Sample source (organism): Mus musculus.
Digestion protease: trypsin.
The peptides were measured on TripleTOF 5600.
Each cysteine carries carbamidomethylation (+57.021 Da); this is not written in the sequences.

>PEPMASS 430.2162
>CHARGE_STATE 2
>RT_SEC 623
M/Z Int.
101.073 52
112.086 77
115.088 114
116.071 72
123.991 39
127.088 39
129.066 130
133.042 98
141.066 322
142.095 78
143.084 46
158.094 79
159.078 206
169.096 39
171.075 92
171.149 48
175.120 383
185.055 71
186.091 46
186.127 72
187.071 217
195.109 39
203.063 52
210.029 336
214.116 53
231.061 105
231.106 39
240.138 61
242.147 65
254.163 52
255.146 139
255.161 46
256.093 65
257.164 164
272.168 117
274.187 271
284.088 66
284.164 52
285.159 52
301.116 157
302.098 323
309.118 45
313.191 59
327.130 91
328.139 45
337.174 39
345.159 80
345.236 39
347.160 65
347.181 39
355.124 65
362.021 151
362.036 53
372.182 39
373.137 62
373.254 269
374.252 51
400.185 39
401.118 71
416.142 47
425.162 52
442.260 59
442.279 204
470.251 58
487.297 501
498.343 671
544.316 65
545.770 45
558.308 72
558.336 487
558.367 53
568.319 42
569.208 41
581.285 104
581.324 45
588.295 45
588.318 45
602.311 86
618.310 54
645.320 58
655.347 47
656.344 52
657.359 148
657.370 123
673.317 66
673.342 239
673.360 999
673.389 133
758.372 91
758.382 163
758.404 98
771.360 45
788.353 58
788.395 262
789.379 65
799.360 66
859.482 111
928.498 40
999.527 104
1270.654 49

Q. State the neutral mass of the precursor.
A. 858.418 Da. Working: subtract the proton mass 1.00728 from the m/z, then multiply by 2.

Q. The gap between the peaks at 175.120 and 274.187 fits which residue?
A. gap=99.067; residue=valine (V); residue mass=99.068

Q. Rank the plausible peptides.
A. ADDANVVR (prob. 99%)

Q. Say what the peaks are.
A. {"y6": 673.360, "y4": 487.297, "y5": 558.336, "y1": 175.120, "b3": 302.098, "y2": 274.187, "y3": 373.254, "y7": 788.395, "b2": 187.071, "a2": 159.078, "y2-NH3": 257.164, "DAN internal": 301.116, "y1-NH3": 158.094, "R-NH3 immonium": 112.086, "b3-H2O": 284.088, "b4-H2O": 355.124, "b4": 373.137, "y6-NH3": 656.344, "DDAN internal": 416.142, "y6-H2O": 655.347, "y7-NH3": 771.360, "DANV internal": 400.185}

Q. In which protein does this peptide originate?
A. Collagen alpha-1(I) chain (Col1a1, P11087), residues 1207 to 1214.

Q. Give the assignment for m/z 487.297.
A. m/z 487.297 is assigned as y4, that is, the last 4 residues (NVVR), charge 1+.